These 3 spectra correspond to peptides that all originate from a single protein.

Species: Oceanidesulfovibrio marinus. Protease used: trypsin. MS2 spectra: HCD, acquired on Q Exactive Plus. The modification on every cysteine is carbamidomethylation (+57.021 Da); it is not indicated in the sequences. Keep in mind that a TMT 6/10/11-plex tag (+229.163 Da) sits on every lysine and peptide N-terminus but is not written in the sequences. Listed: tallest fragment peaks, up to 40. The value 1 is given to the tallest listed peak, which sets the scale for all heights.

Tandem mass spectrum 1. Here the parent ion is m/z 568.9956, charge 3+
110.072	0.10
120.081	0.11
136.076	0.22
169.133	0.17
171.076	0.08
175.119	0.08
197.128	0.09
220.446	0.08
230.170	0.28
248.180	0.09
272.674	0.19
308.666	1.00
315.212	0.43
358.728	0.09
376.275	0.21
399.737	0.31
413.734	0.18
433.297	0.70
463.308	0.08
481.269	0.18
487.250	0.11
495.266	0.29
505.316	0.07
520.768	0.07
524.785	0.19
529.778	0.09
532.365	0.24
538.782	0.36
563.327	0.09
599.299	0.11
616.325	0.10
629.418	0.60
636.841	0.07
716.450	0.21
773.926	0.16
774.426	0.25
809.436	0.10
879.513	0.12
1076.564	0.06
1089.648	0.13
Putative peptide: DRDPIYSPVGK (prob. 0.99)
Peak identities: 136.08 immonium Y | 169.13 int(PV-CO) | 197.13 int(PV) | 230.17 intact tag | 308.67 b3++ | 315.21 y4++ | 358.73 y5++ | 376.28 y1 | 413.73 b5++ | 433.30 y2 | 495.27 b6++ | 529.78 b7-H2O++ | 532.37 y3 | 538.78 b7++ | 599.30 b3-NH3 | 616.33 b3 | 629.42 y4 | 636.84 b9++ | 716.45 y5 | 809.44 b5-NH3 | 879.51 y6 | 1076.56 b7 | 1089.65 y8

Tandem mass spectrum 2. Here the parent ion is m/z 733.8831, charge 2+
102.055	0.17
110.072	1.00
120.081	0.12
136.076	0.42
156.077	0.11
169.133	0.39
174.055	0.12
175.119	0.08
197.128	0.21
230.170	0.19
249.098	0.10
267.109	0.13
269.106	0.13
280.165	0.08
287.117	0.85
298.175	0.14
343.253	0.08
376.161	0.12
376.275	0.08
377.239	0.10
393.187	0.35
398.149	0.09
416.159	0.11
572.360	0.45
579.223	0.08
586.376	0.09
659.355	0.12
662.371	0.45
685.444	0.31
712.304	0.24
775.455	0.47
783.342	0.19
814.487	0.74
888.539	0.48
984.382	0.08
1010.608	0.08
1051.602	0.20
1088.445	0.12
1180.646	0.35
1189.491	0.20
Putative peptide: FLGDIIYEHM (prob. 0.99)
Peak identities: 102.06 immonium E | 110.07 immonium H | 120.08 immonium F | 136.08 immonium Y | 230.17 intact tag | 249.10 int(EH-H2O) | 267.11 int(EH) | 269.11 y2-H2O | 287.12 y2 | 377.24 b1 | 398.15 y3-H2O | 416.16 y3 | 579.22 y4 | 659.36 b9++ | 662.37 b4 | 775.46 b5 | 888.54 b6 | 1051.60 b7 | 1180.65 b8

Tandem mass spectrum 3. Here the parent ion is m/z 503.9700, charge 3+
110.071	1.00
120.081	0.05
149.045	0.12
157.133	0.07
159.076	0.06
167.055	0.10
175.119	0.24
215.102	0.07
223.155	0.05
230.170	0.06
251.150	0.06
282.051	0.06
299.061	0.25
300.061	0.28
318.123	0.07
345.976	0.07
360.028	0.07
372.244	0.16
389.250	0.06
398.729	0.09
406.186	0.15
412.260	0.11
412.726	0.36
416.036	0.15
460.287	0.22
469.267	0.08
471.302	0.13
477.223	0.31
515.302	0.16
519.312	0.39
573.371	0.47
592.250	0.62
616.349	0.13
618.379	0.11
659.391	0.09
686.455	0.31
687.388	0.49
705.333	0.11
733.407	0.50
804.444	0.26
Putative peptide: GIDTAHLIALTR (prob. 0.99)
Peak identities: 110.07 immonium H | 175.12 y1 | 223.16 int(HL-CO) | 230.17 intact tag | 251.15 int(HL) | 389.25 y3 | 412.26 y7++ | 412.73 b6++ | 460.29 y4 | 469.27 b7++ | 515.30 b3 | 573.37 y5 | 616.35 b4 | 659.39 b11-H2O++ | 686.46 y6 | 687.39 b5

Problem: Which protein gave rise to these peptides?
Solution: (Fe-S)-binding protein (DQK91_09065, A0A6P1ZGE9).

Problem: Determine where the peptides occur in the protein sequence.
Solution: DRDPIYSPVGK (77-87), GIDTAHLIALTR (131-142), FLGDIIYEHM (436-445).

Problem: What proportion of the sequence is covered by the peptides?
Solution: Covered residues: 33/451 (7%).